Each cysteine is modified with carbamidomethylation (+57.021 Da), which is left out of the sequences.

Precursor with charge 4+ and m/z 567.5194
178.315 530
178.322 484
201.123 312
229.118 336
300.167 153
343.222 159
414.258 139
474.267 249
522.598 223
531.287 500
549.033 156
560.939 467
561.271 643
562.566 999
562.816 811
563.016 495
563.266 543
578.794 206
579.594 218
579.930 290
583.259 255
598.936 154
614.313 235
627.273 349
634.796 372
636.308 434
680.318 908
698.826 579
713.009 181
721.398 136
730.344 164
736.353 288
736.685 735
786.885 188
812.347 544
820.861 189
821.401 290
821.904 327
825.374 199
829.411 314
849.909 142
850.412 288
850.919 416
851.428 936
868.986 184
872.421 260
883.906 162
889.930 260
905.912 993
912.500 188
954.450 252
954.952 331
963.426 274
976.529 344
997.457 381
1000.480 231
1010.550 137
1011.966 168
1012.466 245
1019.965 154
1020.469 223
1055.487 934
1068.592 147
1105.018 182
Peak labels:
- 474.267: y4
- 531.287: y5 +G
- 829.411: y15++
- 1019.965: y18++ +DEH
- 680.318: y18+++
- 343.222: z3 +LAR
- 872.421: z8
- 1000.480: z9 +Q
- 578.794: z10++ +R
- 636.308: z11++ +D
- 821.401: z15++
- 889.930: z16++ +H
- 954.450: z17++ +E
- 1011.966: z18++ +D
- 229.118: b2 +DI
- 812.347: b14++
- 579.594: b15+++ +I
- 627.273: c5
- 825.374: c7 +TP
- 997.457: c9 +AT
- 634.796: c11++ +DR
- 698.826: c12++ +Q
- 820.861: c14++ +DE
- 905.912: c16++ +IG
- 963.426: c17++ +D
- 1055.487: c19++ +LA
- 201.123: a2
- 563.016: p-H2O++++
- 563.266: p-NH3++++
- 579.930: b15+++ M+1
- 821.904: z15++ M+1
- 954.952: z17++ M+1
- 1012.466: z18++ M+1
- 1020.469: y18++ M+1
Match: DIDEHTPATDRQDEIGDLAR
Estimated confidence: 0.75
Runners-up: DIDEHTPATDRQDEIGDIAR 0.25
Neutral mass: 2266.048 Da

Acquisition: Proteins were cut into peptides with trypsin. Which fragmentation method? EThcD.